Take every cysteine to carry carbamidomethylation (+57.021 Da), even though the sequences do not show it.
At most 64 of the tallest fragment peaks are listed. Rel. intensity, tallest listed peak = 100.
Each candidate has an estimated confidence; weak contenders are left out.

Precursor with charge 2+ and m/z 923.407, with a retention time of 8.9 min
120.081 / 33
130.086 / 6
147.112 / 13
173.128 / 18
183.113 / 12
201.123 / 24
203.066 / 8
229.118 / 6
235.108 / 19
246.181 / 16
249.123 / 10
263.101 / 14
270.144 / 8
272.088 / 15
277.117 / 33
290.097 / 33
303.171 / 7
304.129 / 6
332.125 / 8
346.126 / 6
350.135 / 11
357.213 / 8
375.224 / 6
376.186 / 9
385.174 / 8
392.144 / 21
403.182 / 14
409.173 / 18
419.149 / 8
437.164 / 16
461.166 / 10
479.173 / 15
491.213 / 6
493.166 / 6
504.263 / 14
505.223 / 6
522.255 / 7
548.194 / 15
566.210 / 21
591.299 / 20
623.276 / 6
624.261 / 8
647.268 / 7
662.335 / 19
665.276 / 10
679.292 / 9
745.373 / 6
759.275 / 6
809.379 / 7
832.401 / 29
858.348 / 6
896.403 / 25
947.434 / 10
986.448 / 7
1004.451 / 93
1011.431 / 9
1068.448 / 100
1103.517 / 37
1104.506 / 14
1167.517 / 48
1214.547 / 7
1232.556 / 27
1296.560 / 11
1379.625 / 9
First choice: ISSDFEVGDSM[Oxidation]ASEEVK, probability 99%
Mods: oxidation on M11; Molecular formula: C76H120N18O33S; Explained intensity: 84%; Bond coverage: 14 of 16; Measured neutral mass: 1844.799 Da
Assignments:
- y(1), 147.11
- y(2), 246.18
- y(3), 375.22
- y(4), 504.26
- y(5), 591.30
- y(6), 662.34
- y(7), 809.38
- y(8), 896.40
- y(9), 1011.43
- y(10), 1068.45
- y(11), 1167.52
- y(12), 1296.56
- b(2), 201.12
- b(4), 403.18
- b(6), 679.29
- y(1)-NH3, 130.09
- y(3)-H2O, 357.21
- y(7)-CH4SO, 745.37
- y(8)-CH4SO, 832.40
- y(9)-CH4SO, 947.43
- y(10)-CH4SO, 1004.45
- y(11)-CH4SO, 1103.52
- y(12)-CH4SO, 1232.56
- y(13)-CH4SO, 1379.63
- y(16)-NH3++, 858.35
- b(2)-H2O, 183.11
- b(3)-H2O, 270.14
- b(4)-H2O, 385.17
- a(2), 173.13
- int. SD, 203.07
- int. EV, 229.12
- int. DF-CO, 235.11
- int. FE-CO, 249.12
- int. DF, 263.10
- int. SSD-H2O, 272.09
- int. FE, 277.12
- int. SSD, 290.10
- int. SDF-H2O, 332.13
- int. SEE, 346.13
- int. SDF, 350.14
- int. FEV, 376.19
- int. DFE, 392.14
- int. SSDF, 437.16
- int. SDFE, 479.17
- int. DFEV, 491.21
- Imm-F, 120.08

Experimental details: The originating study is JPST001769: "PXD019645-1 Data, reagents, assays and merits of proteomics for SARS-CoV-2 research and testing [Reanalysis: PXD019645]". Peptides were produced with trypsin as the protease. Tandem mass spectra were obtained on Orbitrap Fusion Lumos.